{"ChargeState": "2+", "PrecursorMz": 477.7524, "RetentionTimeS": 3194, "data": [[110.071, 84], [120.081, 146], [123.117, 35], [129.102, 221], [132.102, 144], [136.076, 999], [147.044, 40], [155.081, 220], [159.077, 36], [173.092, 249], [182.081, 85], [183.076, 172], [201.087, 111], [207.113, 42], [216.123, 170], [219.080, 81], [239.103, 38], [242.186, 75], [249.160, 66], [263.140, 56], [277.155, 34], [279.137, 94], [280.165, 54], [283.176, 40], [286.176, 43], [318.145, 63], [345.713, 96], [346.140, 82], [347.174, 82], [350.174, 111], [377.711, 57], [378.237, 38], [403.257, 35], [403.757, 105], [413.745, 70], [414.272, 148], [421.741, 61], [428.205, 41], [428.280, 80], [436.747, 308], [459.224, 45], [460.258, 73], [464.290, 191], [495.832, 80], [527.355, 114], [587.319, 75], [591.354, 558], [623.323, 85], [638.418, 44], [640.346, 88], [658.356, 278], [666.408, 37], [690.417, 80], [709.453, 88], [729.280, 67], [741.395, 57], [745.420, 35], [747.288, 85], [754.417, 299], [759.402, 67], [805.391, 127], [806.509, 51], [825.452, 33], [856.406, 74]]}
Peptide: EAYLKAM(ox)L (confidence 99%)
Molecular formula: C43H71N9O13S; Precursor error: +1.1 ppm; Bond coverage: 6 of 7; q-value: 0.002; From protein: Multifunctional protein CAD (CAD, P27708); Position in protein: 1297-1304; Taxon: Homo sapiens; Neutral mass: 953.490 Da; Order not shown by the fragments: L4-K5
Marked peaks:
m/z 132.10: y1
m/z 136.08: immonium Y
m/z 173.09: a2
m/z 183.08: b2-18
m/z 201.09: b2
m/z 219.08: int AM(ox)
m/z 242.19: int LK
m/z 249.16: int YL-28
m/z 277.16: int YL
m/z 279.14: y2
m/z 286.18: y3-64
m/z 345.71: y6-64^2+
m/z 346.14: b3-18
m/z 347.17: int KAM(ox)
m/z 350.17: y3
m/z 377.71: y6^2+
m/z 414.27: y4-64
m/z 459.22: b4-18
m/z 460.26: y4-18
m/z 527.36: y5-64
m/z 587.32: b5-18
m/z 591.35: y5
m/z 658.36: b6-18
m/z 690.42: y6-64
m/z 754.42: y6
m/z 759.40: b7-64
m/z 805.39: b7-18
m/z 825.45: y7

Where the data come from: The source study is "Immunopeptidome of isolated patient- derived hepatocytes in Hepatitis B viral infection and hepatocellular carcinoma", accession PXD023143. Origin (species): Homo sapiens. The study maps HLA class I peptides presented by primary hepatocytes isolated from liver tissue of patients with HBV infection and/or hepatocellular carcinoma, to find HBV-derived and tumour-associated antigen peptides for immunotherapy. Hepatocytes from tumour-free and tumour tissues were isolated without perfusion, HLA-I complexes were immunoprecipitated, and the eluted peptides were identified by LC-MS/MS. HLA-I immunoprecipitation from isolated hepatocytes; peptides eluted with 0.15% TFA, 10 kDa filtered, C18/HLB desalted; nanoLC (50 cm C18, 2 h gradient) on Orbitrap Fusion Lumos, positive mode, DDA with HCD fragmentation. Conditions of this sample: extract: HLA-I bound peptides (immunoprecipitation). The samples were not digested with a protease. Instrument: Orbitrap Fusion Lumos (fragmentation by HCD).